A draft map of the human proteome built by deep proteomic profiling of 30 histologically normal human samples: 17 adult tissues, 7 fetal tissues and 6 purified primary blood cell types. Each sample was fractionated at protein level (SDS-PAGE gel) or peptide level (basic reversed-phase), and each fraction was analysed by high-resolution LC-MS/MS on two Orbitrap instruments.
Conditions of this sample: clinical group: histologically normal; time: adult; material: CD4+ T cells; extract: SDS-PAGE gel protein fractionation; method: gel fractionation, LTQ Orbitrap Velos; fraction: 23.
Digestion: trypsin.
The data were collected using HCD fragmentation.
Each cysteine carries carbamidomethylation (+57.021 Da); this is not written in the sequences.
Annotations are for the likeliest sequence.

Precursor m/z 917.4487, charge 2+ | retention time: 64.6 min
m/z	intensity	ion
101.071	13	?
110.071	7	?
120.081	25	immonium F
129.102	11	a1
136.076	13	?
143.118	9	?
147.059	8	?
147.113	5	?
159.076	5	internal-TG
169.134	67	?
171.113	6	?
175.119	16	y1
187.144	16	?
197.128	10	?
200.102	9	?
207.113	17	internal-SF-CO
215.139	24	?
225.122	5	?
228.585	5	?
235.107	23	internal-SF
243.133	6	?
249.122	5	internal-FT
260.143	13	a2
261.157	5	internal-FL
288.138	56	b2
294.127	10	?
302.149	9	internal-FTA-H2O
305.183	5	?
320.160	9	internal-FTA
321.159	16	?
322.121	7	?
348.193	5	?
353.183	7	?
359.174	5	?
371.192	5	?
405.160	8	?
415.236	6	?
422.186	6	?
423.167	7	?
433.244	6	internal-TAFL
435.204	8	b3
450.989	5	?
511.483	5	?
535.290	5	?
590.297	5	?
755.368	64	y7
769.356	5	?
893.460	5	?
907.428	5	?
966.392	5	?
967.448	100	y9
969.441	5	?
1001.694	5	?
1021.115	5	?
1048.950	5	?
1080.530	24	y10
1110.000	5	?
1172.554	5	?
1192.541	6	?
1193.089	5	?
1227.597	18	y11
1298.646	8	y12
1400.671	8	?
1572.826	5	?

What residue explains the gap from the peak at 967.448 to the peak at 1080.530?
Here the gap is 113.082, a match for leucine or isoleucine (L/I) with its residue mass of 113.084.

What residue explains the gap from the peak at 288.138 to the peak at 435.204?
Delta = 147.066; match: phenylalanine (F) (residue mass 147.068).

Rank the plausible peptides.
1) [Carbamyl]-LMFTAFLPDSTGSFTR, 99%

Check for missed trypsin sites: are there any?
The peptide contains none.